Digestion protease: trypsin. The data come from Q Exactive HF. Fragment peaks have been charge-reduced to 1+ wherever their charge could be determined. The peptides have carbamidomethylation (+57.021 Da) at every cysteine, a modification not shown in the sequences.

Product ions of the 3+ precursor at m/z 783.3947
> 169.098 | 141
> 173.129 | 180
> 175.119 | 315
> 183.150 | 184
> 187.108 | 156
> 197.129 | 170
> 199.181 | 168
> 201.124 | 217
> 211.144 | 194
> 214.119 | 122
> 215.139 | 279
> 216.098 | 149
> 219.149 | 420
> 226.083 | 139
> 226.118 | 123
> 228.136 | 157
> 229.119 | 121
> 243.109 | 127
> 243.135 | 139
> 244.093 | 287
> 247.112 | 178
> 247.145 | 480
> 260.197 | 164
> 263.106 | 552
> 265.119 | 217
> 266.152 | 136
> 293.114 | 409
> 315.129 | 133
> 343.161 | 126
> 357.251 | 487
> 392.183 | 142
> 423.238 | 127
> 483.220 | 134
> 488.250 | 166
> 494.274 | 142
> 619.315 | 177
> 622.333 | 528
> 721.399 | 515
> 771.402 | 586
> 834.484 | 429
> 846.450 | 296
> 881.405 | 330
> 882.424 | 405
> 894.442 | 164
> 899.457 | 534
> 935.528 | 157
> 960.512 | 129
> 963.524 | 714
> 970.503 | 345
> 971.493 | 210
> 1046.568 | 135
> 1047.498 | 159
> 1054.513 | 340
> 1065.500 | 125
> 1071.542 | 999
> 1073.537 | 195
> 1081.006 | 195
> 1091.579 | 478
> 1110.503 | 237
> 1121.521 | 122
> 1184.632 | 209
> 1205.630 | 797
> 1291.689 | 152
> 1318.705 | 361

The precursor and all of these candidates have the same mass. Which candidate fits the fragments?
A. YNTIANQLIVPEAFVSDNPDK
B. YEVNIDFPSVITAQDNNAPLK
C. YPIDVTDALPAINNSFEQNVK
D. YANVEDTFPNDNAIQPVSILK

Choice B, YEVNIDFPSVITAQDNNAPLK.

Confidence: very high, 99%
Fragment ions:
- y10, 1071.542
- y7, 771.402
- y8, 899.457
- y3, 357.251
- b2, 293.114
- y8-NH3, 882.424
- y9, 970.503
- y10-NH3, 1054.513
- b7, 881.405
- a2, 265.119
- y11, 1184.632
- b5, 619.315
- y2, 260.197
- b3, 392.183
- AQD internal, 315.129
- EVN internal, 343.161
- b9, 1065.500